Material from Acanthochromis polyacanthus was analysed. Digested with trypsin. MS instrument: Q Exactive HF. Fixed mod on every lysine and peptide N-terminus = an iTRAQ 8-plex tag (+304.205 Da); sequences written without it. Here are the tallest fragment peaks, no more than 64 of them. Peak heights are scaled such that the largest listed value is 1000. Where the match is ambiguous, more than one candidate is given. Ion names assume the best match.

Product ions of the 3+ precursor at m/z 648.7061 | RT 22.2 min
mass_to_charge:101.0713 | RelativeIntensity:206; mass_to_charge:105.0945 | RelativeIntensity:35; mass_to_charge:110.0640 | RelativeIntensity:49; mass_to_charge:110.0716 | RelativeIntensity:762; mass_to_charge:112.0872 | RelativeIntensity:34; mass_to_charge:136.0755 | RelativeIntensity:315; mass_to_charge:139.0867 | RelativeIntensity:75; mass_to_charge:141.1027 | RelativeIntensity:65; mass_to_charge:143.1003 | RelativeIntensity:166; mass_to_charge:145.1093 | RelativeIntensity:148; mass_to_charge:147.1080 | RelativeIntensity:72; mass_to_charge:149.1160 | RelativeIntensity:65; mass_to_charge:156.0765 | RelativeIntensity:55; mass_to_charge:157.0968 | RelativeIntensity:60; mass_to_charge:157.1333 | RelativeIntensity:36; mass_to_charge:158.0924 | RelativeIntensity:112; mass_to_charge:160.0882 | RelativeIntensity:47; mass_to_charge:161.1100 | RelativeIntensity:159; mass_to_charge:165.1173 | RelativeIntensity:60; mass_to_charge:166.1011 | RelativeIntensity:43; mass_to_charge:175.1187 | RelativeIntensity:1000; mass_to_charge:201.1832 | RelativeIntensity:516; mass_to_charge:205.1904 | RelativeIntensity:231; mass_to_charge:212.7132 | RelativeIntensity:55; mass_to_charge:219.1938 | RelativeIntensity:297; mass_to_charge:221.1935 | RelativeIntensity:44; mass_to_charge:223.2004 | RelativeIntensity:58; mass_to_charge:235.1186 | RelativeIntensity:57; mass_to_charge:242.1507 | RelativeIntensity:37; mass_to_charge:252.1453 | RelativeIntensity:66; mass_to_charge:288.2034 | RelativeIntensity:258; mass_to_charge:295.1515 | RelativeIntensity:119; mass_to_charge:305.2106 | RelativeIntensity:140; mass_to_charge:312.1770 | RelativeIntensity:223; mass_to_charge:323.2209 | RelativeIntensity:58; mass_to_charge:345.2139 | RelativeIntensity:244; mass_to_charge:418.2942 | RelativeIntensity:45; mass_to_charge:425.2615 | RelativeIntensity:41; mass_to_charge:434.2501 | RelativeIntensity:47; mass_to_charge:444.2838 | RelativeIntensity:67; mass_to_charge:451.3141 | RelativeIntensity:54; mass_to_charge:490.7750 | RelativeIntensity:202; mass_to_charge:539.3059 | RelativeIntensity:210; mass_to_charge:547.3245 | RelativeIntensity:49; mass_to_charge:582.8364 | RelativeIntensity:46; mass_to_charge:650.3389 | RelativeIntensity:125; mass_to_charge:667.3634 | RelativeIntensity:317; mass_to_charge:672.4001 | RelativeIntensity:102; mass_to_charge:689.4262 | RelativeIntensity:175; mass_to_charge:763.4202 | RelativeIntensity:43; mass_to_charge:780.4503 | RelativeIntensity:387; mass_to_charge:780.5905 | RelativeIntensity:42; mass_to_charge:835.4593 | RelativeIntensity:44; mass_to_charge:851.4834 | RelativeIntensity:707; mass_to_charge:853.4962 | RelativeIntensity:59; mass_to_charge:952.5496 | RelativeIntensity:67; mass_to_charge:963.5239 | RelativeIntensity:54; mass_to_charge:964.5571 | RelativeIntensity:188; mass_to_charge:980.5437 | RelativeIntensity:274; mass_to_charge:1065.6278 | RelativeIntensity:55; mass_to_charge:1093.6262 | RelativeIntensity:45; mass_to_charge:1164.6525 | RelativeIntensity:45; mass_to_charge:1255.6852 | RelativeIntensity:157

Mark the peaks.
175.1187 -> y1 +R; 312.1770 -> y2 +H; 425.2615 -> y3 +L; 539.3059 -> y4 +N; 667.3634 -> y5 +Q; 780.4503 -> y6 +L; 851.4834 -> y7 +A; 964.5571 -> y8 +I; 1255.6852 -> y10 +YQ; 689.4262 -> b3 +RLD; 345.2139 -> b3(2+); 980.5437 -> b5 +YQ; 490.7750 -> b5(2+); 1093.6262 -> b6 +I; 547.3245 -> b6(2+); 1164.6525 -> b7 +A; 582.8364 -> b7(2+); 158.0924 -> y1-NH3; 295.1515 -> y2-NH3; 650.3389 -> y5-NH3; 763.4202 -> y6-NH3; 672.4001 -> b3-NH3; 835.4593 -> b4-NH3; 963.5239 -> b5-NH3; 952.5496 -> a5; 1065.6278 -> a6; 242.1507 -> int(QI); 101.0713 -> imm(Q); 110.0716 -> imm(H); 112.0872 -> imm(R-NH3); 136.0755 -> imm(Y); 305.2106 -> intact tag

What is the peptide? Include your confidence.
  RLDYQIALQNLHR 0.99